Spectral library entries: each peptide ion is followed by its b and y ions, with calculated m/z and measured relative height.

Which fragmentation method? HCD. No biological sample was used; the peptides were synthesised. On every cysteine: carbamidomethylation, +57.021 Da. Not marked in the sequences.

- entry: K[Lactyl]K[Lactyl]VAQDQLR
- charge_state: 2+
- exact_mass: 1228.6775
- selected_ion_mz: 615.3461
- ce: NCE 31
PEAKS
m/z=175.12; y=34; ion=y1
m/z=288.20; y=4; ion=y2
m/z=401.24; y=45; ion=b2
m/z=416.26; y=12; ion=y3
m/z=471.75; y=1; ion=b7++
m/z=500.31; y=21; ion=b3
m/z=515.29; y=7; ion=y8++
m/z=531.29; y=8; ion=y4
m/z=571.34; y=4; ion=b4
m/z=659.35; y=19; ion=y5
m/z=699.40; y=3; ion=b5
m/z=730.38; y=70; ion=y6
m/z=814.43; y=2; ion=b6
m/z=829.45; y=100; ion=y7
m/z=942.49; y=1; ion=b7
m/z=1029.57; y=16; ion=y8

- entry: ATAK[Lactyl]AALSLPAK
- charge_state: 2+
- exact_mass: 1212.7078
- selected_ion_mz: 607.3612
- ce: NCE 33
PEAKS
m/z=147.11; y=17; ion=y1
m/z=173.09; y=14; ion=b2
m/z=218.15; y=9; ion=y2
m/z=244.13; y=4; ion=b3
m/z=315.20; y=100; ion=y3
m/z=428.29; y=15; ion=y4
m/z=444.25; y=8; ion=b4
m/z=485.80; y=8; ion=y9++
m/z=515.28; y=3; ion=b5
m/z=515.32; y=20; ion=y5
m/z=521.32; y=1; ion=y10++
m/z=586.32; y=3; ion=b6
m/z=628.40; y=17; ion=y6
m/z=699.44; y=45; ion=y7
m/z=770.48; y=78; ion=y8
m/z=970.59; y=21; ion=y9
m/z=1041.63; y=18; ion=y10

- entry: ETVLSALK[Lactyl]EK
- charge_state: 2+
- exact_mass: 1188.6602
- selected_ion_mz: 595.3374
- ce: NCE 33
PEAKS
m/z=147.11; y=11; ion=y1
m/z=231.10; y=17; ion=b2
m/z=276.16; y=8; ion=y2
m/z=330.17; y=13; ion=b3
m/z=443.25; y=4; ion=b4
m/z=476.27; y=33; ion=y3
m/z=589.36; y=24; ion=y4
m/z=601.32; y=4; ion=b6
m/z=660.39; y=28; ion=y5
m/z=747.42; y=100; ion=y6
m/z=860.51; y=51; ion=y7
m/z=959.58; y=19; ion=y8

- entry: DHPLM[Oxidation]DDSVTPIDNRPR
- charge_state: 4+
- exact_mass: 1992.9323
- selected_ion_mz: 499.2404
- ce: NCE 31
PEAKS
m/z=127.05; y=15; ion=b2++
m/z=175.12; y=83; ion=y1
m/z=253.09; y=34; ion=b2
m/z=271.66; y=45; ion=y4++
m/z=305.64; y=9; ion=b5++
m/z=329.17; y=7; ion=y5++
m/z=350.15; y=5; ion=b3
m/z=363.15; y=22; ion=b6++
m/z=385.72; y=18; ion=y6++
m/z=434.24; y=93; ion=y7++
m/z=463.23; y=42; ion=b4
m/z=484.77; y=100; ion=y8++
m/z=534.30; y=26; ion=y9++
m/z=542.32; y=14; ion=y4
m/z=577.82; y=33; ion=y10++
m/z=610.27; y=15; ion=b5
m/z=635.33; y=45; ion=y11++
m/z=657.34; y=6; ion=y5
m/z=692.84; y=23; ion=y12++
m/z=725.29; y=8; ion=b6
m/z=766.36; y=1; ion=y13++
m/z=927.35; y=3; ion=b8

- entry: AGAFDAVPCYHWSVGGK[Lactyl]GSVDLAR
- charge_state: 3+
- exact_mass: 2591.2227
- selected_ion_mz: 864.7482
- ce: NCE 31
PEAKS
m/z=129.07; y=34; ion=b2
m/z=175.12; y=100; ion=y1
m/z=200.10; y=45; ion=b3
m/z=287.17; y=12; ion=y5++
m/z=347.17; y=8; ion=b4
m/z=462.20; y=22; ion=b5
m/z=474.27; y=25; ion=y4
m/z=533.24; y=18; ion=b6
m/z=573.34; y=3; ion=y5
m/z=632.30; y=11; ion=b7
m/z=660.37; y=3; ion=y6
m/z=702.37; y=5; ion=y13++
m/z=717.39; y=31; ion=y7
m/z=729.36; y=5; ion=b8
m/z=731.81; y=6; ion=b13++
m/z=770.90; y=30; ion=y14++
m/z=889.39; y=2; ion=b9
m/z=974.53; y=17; ion=y9
m/z=980.97; y=15; ion=y17++
m/z=1030.50; y=2; ion=y18++
m/z=1031.55; y=63; ion=y10
m/z=1130.62; y=8; ion=y11
m/z=1217.65; y=34; ion=y12
m/z=1403.73; y=33; ion=y13
m/z=1462.62; y=4; ion=b13
m/z=1540.79; y=11; ion=y14

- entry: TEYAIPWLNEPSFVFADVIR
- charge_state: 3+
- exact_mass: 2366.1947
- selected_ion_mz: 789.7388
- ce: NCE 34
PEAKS
m/z=175.12; y=21; ion=y1
m/z=231.10; y=42; ion=b2
m/z=287.17; y=4; ion=y5++
m/z=288.20; y=5; ion=y2
m/z=387.27; y=22; ion=y3
m/z=394.16; y=39; ion=b3
m/z=410.24; y=5; ion=y7++
m/z=465.20; y=38; ion=b4
m/z=502.30; y=10; ion=y4
m/z=573.34; y=16; ion=y5
m/z=575.82; y=6; ion=y10++
m/z=578.28; y=6; ion=b5
m/z=720.40; y=59; ion=y6
m/z=819.47; y=30; ion=y7
m/z=895.47; y=3; ion=y15++
m/z=966.54; y=14; ion=y8
m/z=1053.57; y=22; ion=y9
m/z=1150.63; y=100; ion=y10
m/z=1279.67; y=8; ion=y11
m/z=1393.71; y=28; ion=y12
m/z=1506.80; y=18; ion=y13

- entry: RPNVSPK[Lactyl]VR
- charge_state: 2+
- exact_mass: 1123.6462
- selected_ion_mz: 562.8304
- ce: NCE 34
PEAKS
m/z=175.12; y=70; ion=y1
m/z=254.16; y=5; ion=b2
m/z=274.19; y=3; ion=y2
m/z=368.20; y=4; ion=b3
m/z=426.24; y=8; ion=b7++
m/z=467.27; y=8; ion=b4
m/z=474.30; y=2; ion=y3
m/z=475.77; y=5; ion=b8++
m/z=484.78; y=15; ion=y8++
m/z=571.36; y=13; ion=y4
m/z=651.36; y=10; ion=b6
m/z=658.39; y=17; ion=y5
m/z=757.46; y=13; ion=y6
m/z=851.47; y=37; ion=b7
m/z=871.50; y=18; ion=y7
m/z=950.54; y=30; ion=b8
m/z=968.55; y=100; ion=y8

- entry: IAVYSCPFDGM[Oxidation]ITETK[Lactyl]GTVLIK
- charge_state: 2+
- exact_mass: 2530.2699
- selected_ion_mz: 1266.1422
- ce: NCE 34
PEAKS
m/z=147.11; y=20; ion=y1
m/z=185.13; y=74; ion=b2
m/z=260.20; y=35; ion=y2
m/z=284.20; y=100; ion=b3
m/z=373.28; y=44; ion=y3
m/z=630.42; y=39; ion=y6
m/z=830.53; y=39; ion=y7
m/z=1060.62; y=26; ion=y9
m/z=1161.67; y=31; ion=y10
m/z=1593.84; y=25; ion=y14

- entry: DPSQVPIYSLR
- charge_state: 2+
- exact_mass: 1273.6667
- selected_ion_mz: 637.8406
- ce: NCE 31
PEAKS
m/z=175.12; y=16; ion=y1
m/z=213.09; y=5; ion=b2
m/z=288.20; y=4; ion=y2
m/z=300.12; y=10; ion=b3
m/z=374.72; y=6; ion=y6++
m/z=424.26; y=1; ion=y7++
m/z=428.18; y=17; ion=b4
m/z=527.25; y=16; ion=b5
m/z=538.30; y=4; ion=y4
m/z=651.38; y=1; ion=y5
m/z=748.44; y=100; ion=y6
m/z=847.50; y=18; ion=y7
m/z=975.56; y=7; ion=y8
m/z=1062.59; y=8; ion=y9

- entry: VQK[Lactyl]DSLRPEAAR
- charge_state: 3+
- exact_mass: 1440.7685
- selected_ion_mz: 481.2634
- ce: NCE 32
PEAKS
m/z=175.12; y=10; ion=y1
m/z=228.13; y=14; ion=b2
m/z=246.16; y=1; ion=y2
m/z=272.14; y=2; ion=b4++
m/z=272.15; y=2; ion=y5++
m/z=317.19; y=5; ion=y3
m/z=350.20; y=2; ion=y6++
m/z=406.74; y=2; ion=y7++
m/z=428.25; y=3; ion=b3
m/z=450.25; y=21; ion=b7++
m/z=450.26; y=21; ion=y8++
m/z=507.77; y=36; ion=y9++
m/z=543.29; y=9; ion=y5
m/z=598.82; y=2; ion=b10++
m/z=607.83; y=100; ion=y10++
m/z=630.31; y=1; ion=b5
m/z=671.86; y=40; ion=y11++
m/z=1014.53; y=1; ion=y9

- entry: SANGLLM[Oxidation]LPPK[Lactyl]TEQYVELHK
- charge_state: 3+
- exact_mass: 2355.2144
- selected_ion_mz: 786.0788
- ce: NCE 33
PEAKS
m/z=147.11; y=25; ion=y1
m/z=159.08; y=12; ion=b2
m/z=284.17; y=15; ion=y2
m/z=330.14; y=10; ion=b4
m/z=397.26; y=7; ion=y3
m/z=443.22; y=3; ion=b5
m/z=625.37; y=6; ion=y5
m/z=673.85; y=5; ion=y10++
m/z=722.38; y=16; ion=y11++
m/z=770.90; y=100; ion=y12++
m/z=788.43; y=10; ion=y6
m/z=827.45; y=4; ion=y13++
m/z=916.49; y=5; ion=y7
m/z=1045.53; y=4; ion=y8
m/z=1146.58; y=14; ion=y9
m/z=1346.70; y=4; ion=y10
m/z=1443.75; y=14; ion=y11
m/z=1540.80; y=26; ion=y12

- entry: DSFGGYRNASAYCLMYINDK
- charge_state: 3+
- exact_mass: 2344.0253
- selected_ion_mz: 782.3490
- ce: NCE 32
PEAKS
m/z=147.11; y=24; ion=y1
m/z=262.14; y=18; ion=y2
m/z=350.13; y=3; ion=b3
m/z=376.18; y=22; ion=y3
m/z=448.73; y=1; ion=y7++
m/z=449.20; y=2; ion=b8++
m/z=489.27; y=29; ion=y4
m/z=610.28; y=3; ion=y9++
m/z=652.33; y=32; ion=y5
m/z=725.30; y=5; ion=b13++
m/z=783.37; y=100; ion=y6
m/z=847.36; y=1; ion=b15++
m/z=896.45; y=19; ion=y7
m/z=985.43; y=2; ion=b17++
m/z=1042.45; y=1; ion=b18++
m/z=1055.45; y=1; ion=b10
m/z=1056.49; y=17; ion=y8
m/z=1071.99; y=1; ion=y18++
m/z=1219.55; y=23; ion=y9
m/z=1290.59; y=7; ion=y10
m/z=1377.62; y=14; ion=y11

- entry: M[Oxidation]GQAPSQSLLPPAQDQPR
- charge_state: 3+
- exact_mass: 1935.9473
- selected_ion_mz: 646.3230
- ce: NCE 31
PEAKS
m/z=175.12; y=36; ion=y1
m/z=205.06; y=2; ion=b2
m/z=272.17; y=25; ion=y2
m/z=333.12; y=2; ion=b3
m/z=400.23; y=10; ion=y3
m/z=404.16; y=20; ion=b4
m/z=406.21; y=16; ion=y7++
m/z=454.73; y=87; ion=y8++
m/z=511.27; y=3; ion=y9++
m/z=515.26; y=4; ion=y4
m/z=611.33; y=1; ion=y11++
m/z=643.32; y=4; ion=y5
m/z=714.35; y=7; ion=y6
m/z=716.30; y=5; ion=b7
m/z=803.34; y=10; ion=b8
m/z=811.41; y=18; ion=y7
m/z=895.46; y=3; ion=y17++
m/z=908.46; y=100; ion=y8
m/z=916.42; y=8; ion=b9
m/z=1021.54; y=4; ion=y9
m/z=1029.50; y=6; ion=b10

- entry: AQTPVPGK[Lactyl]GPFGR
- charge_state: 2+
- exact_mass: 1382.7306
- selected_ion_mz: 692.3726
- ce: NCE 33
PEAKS
m/z=175.12; y=3; ion=y1
m/z=200.10; y=27; ion=b2
m/z=232.14; y=2; ion=y2
m/z=301.15; y=13; ion=b3
m/z=367.20; y=1; ion=y6++
m/z=379.21; y=1; ion=y3
m/z=395.71; y=1; ion=y7++
m/z=398.20; y=1; ion=b4
m/z=426.23; y=1; ion=b8++
m/z=444.24; y=39; ion=y8++
m/z=476.26; y=2; ion=y4
m/z=493.77; y=2; ion=y9++
m/z=497.27; y=2; ion=b5
m/z=533.28; y=8; ion=y5
m/z=542.30; y=2; ion=y10++
m/z=592.82; y=3; ion=y11++
m/z=733.40; y=2; ion=y6
m/z=790.42; y=6; ion=y7
m/z=851.46; y=1; ion=b8
m/z=887.47; y=100; ion=y8
m/z=986.54; y=6; ion=y9
m/z=1083.59; y=60; ion=y10
m/z=1184.64; y=17; ion=y11